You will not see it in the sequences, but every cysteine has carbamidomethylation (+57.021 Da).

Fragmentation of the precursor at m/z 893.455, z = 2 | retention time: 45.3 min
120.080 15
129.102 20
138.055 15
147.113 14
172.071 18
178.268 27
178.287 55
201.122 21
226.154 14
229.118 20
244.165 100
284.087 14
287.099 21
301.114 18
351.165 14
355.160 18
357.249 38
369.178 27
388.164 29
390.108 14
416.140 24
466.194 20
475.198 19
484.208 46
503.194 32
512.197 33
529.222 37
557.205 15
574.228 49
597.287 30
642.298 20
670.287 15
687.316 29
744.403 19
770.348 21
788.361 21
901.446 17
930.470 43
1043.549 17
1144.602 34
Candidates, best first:
- LDGNELTLADCNLLPK: 99%
Calculated mass: 1784.8979 Da
Share of listed intensity explained: 52%
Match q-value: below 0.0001
Order not fixed by the main ion series: L1-D2, G3-E5, A9-D10, C11-L13
Identified fragments: 129.10 y1-18, 147.11 y1, 201.12 a2, 226.15 y2-18, 229.12 b2, 244.17 y2, 287.10 internal-DGN, 301.11 internal-GNE, 357.25 y3, 388.16 internal-CNL, 390.11 internal-DCN, 416.14 internal-DGNE, 503.19 internal-DCNL, 512.20 b5-17, 529.22 b5, 744.40 y6, 930.47 y8, 1043.55 y9, 1144.60 y10

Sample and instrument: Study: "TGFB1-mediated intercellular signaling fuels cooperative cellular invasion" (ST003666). The sample was obtained from Homo sapiens. Sample details: material: conditioned medium; strain: leader subpopulation. Protease for the digest: trypsin. The peptide ions were fragmented by HCD; the mass spectrometer was Thermo Orbitrap Fusion Lumos Tribrid.